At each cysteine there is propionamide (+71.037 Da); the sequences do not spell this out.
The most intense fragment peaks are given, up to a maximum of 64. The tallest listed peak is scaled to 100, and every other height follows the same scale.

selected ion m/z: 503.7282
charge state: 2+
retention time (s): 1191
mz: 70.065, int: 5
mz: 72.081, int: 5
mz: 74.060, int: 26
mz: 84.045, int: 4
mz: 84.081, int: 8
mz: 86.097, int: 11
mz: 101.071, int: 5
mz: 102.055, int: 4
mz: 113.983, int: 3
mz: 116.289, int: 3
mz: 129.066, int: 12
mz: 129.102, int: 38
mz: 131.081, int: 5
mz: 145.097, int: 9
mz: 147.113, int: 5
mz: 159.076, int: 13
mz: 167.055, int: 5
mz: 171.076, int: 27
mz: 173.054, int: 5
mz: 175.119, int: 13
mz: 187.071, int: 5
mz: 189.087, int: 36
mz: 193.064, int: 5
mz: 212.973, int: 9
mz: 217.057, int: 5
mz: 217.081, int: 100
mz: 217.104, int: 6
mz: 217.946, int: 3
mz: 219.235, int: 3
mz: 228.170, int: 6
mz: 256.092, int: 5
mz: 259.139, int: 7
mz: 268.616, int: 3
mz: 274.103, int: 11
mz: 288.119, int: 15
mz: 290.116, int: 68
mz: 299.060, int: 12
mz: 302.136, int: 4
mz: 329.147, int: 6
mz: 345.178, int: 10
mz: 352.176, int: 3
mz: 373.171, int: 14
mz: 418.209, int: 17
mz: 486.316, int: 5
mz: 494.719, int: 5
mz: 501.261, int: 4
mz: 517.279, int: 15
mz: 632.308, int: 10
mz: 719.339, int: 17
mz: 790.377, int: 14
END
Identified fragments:
  193.064 y1
  290.116 y2
  418.209 y3
  517.279 y4
  632.308 y5
  719.339 y6
  790.377 y7
  217.081 b2
  288.119 b3
  74.060 a1
  189.087 a2
  494.719 p-H2O^2
  131.081 internal-AS-CO
  159.076 internal-AS
  187.071 internal-DA
  228.170 internal-VK
  256.092 internal-DAS-H2O
  274.103 internal-DAS
  302.136 internal-SDV
  373.171 internal-ASDV
  70.065 imm. P
  72.081 imm. V
  84.081 imm. K-NH3
Best hit: TDASDVKPC 99%
Share of listed intensity explained: 65%
Bond coverage: 7 of 8
From protein: Beta-2-glycoprotein 1 (APOH, P17690)
Location: 337-345
Neutral mass: 1005.442 Da

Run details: Sample organism: Bos taurus. Conditions of this sample: strain: German Holstein; material: kidney cortex and medulla; medium: total mixed ration, 15% crude protein. Cleaved with trypsin. Instrument = Q Exactive HF.